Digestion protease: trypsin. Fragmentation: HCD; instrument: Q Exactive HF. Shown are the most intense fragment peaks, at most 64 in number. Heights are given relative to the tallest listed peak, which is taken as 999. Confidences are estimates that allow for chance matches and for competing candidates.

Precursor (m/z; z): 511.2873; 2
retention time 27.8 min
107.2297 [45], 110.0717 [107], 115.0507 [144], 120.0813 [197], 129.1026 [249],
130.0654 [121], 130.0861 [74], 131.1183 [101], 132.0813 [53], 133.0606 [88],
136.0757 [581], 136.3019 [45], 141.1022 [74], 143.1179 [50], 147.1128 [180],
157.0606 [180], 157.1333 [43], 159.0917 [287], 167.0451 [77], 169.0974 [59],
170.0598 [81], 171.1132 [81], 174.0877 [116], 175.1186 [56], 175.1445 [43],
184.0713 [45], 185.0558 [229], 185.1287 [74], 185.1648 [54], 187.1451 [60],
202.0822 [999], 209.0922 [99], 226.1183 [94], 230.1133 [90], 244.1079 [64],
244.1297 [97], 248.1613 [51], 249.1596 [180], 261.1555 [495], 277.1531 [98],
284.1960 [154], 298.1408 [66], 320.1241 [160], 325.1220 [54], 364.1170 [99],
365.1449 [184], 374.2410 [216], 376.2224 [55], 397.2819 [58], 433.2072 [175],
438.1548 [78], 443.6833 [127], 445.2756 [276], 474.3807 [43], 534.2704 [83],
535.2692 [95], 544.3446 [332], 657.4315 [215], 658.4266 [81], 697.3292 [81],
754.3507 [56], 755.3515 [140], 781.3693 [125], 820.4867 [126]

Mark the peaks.
m/z 147.1128: y1 +K
m/z 261.1555: y2 +N
m/z 374.2410: y3 +I
m/z 445.2756: y4 +A
m/z 544.3446: y5 +V
m/z 657.4315: y6 +I
m/z 820.4867: y7 +Y
m/z 202.0822: b2 +SN
m/z 365.1449: b3 +Y
m/z 129.1026: y1-H2O
m/z 130.0861: y1-NH3
m/z 244.1297: y2-NH3
m/z 184.0713: b2-H2O
m/z 185.0558: b2-NH3
m/z 174.0877: a2
m/z 143.1179: int. VA-CO
m/z 157.1333: int. AI-CO
m/z 171.1132: int. VA
m/z 185.1287: int. AI
m/z 249.1596: int. YI-CO
m/z 277.1531: int. YI
m/z 284.1960: int. IVA
m/z 376.2224: int. YIV
m/z 397.2819: int. IVAI
m/z 136.0757: Imm-Y

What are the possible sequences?
SNYIVAINK
ID confidence: confident, 99%

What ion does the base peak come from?
Peak m/z 202.0822 -> b2: the first 2 residues (SN), charge 1+.

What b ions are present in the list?
b2 and b3.

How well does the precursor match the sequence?
Theoretical m/z = 511.2875, thus error = -0.3 ppm.

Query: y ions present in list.
y1, y2, y3, y4, y5, y6 and y7.